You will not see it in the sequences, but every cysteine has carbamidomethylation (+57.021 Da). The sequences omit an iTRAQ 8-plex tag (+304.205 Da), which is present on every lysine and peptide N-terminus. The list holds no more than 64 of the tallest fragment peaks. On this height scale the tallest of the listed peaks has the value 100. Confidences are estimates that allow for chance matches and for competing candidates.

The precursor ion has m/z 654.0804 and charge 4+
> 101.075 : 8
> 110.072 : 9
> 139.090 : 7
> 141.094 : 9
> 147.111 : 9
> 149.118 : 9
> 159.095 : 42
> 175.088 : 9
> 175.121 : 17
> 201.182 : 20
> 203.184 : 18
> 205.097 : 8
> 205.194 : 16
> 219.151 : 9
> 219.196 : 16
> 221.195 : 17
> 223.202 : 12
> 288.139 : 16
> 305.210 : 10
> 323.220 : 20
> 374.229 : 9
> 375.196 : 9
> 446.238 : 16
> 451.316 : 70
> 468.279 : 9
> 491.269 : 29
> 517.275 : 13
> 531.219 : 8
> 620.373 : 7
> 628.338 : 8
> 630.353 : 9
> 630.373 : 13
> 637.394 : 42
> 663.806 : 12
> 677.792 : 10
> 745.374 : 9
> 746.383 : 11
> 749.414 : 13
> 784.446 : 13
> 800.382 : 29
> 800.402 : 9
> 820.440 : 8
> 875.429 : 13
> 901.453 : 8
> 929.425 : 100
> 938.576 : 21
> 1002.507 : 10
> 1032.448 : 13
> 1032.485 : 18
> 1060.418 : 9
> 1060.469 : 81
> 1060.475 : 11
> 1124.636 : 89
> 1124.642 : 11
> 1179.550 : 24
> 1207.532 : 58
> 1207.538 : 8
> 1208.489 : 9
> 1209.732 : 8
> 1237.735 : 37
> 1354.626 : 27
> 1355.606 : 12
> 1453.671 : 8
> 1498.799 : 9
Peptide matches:
- ADHGDEMFFVFGTAFWK [99%]
PTMs: only the fixed ones
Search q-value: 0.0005
Observed mass: 2612.292 Da
Order not shown by the fragments: A1-D2, G4-D5, F11-F15
Fragment assignments: {"imm H": 110.072, "intact tag": 305.210, "y1": 451.316, "b2": 491.269, "y2-NH3": 620.373, "b3": 628.338, "y8++": 630.353, "y2": 637.394, "b9++": 677.792, "b5": 800.382, "b6": 929.425, "b7": 1060.469, "b8": 1207.538, "b9": 1354.626, "b10": 1453.671}

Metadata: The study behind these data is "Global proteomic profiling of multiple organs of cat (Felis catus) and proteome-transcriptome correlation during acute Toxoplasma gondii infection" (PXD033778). This one is from Felis catus. Sample details: time: 7 days post-infection. The peptides result from digestion with trypsin. The experiment used TripleTOF 5600 as its mass spectrometer.